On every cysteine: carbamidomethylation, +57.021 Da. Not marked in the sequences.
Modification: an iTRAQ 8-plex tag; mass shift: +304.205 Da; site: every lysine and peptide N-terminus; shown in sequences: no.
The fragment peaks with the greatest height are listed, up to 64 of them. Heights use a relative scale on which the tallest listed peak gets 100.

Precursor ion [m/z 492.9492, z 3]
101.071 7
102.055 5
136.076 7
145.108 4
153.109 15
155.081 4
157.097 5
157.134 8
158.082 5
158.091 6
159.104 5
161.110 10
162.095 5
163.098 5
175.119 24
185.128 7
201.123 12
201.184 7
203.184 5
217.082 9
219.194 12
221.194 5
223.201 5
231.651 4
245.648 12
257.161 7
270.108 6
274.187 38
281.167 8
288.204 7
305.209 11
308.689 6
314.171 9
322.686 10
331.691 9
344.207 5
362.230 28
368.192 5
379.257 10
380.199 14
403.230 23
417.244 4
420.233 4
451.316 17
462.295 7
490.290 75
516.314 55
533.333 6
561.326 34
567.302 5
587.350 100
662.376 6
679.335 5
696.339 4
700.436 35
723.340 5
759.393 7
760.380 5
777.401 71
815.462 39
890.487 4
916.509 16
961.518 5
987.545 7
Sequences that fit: {"GQATDIALEVR": "confident"}
PTMs: only the fixed ones; Elemental formula: C56[13C]7H109N18[15N]O21; Calculated monoisotopic mass: 1475.8251 Da; Matched intensity: 71%; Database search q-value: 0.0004; Protein match: ATP-dependent Clp protease proteolytic subunit (PTTT1_LOCUS11971, A0A8J9X0L0); Protein positions: 127-137; Species: Phaeodactylum tricornutum; Precursor neutral mass: 1475.826 Da; Order taken from the database: none
Peak labels:
175.119,y1
274.187,y2
403.230,y3
516.314,y4
587.350,y5
700.436,y6
815.462,y7
916.509,y8
987.545,y9
362.230,b1
490.290,b2
561.326,b3
662.376,b4
777.401,b5
890.487,b6
961.518,b7
158.091,y1-17
257.161,y2-17
759.393,b5-18
760.380,b5-17
462.295,a2
533.333,a3
157.134,IA-28 internal
185.128,IA internal
217.082,TD internal
314.171,ALE internal
101.071,imm Q
102.055,imm E

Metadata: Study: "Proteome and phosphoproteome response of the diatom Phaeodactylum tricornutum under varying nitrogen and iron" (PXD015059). The sample analysed here came from Phaeodactylum tricornutum. Recorded for this sample: material: cells. Enzyme used for proteolysis: trypsin. Acquired on LTQ Orbitrap Velos.